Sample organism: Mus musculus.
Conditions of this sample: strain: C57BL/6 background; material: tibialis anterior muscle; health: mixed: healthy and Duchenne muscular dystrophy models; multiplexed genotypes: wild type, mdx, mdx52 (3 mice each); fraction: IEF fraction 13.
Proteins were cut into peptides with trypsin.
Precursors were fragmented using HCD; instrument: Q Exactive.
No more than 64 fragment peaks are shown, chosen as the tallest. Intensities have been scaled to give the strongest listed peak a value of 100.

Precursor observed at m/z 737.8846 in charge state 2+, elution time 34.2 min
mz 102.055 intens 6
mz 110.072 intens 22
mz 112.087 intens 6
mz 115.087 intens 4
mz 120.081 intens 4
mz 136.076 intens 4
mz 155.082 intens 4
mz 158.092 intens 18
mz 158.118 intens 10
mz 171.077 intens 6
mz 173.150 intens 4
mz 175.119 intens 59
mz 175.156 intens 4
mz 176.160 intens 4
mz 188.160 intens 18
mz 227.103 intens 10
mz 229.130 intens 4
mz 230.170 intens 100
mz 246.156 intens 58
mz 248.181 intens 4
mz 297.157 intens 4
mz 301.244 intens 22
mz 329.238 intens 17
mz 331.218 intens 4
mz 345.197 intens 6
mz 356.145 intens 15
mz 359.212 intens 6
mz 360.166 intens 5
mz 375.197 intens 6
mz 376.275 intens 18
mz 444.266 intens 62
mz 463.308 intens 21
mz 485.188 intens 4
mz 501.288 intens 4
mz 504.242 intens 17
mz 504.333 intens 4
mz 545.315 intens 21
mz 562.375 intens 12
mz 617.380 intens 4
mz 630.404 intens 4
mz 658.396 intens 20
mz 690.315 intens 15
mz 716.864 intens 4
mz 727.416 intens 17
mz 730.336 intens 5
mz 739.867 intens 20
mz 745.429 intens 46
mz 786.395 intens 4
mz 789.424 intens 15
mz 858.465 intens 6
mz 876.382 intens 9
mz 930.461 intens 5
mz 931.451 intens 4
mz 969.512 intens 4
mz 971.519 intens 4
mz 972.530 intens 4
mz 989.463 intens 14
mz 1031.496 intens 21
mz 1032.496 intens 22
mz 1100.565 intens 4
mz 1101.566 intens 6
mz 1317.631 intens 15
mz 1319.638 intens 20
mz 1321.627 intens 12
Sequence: [TMT6plex]-VDTLSPEEEAR
Certainty: firm, 99%
Molecular formula: C59[13C]4H104N15[15N]O24
Intensity explained: 64%
Bond coverage: 9 of 10
Protein: Cell growth regulator with EF hand domain protein 1 (Cgref1, Q8R1U2)
Precursor neutral mass: 1473.755 Da
Order not fixed by the main ion series: P6-E7
Peaks accounted for: 230.170 = cleaved tag; 444.266 = b2; 175.119 = y1; 246.156 = y2; 745.429 = b5; 1032.496 = y9 M+1; 301.244 = a1; 545.315 = b3; 1031.496 = y9; 658.396 = b4; 158.092 = y1-NH3; 727.416 = b5-H2O; 329.238 = b1; 504.242 = y4; 356.145 = PEE internal; 227.103 = PE internal; 102.055 = Imm-E; 375.197 = y3; 112.087 = Imm-R-NH3; 730.336 = y6; 930.461 = y8; 972.530 = b7 M+1; 971.519 = b7; 229.130 = y2-NH3; 630.404 = a4; 1100.565 = b8; 485.188 = PEEE internal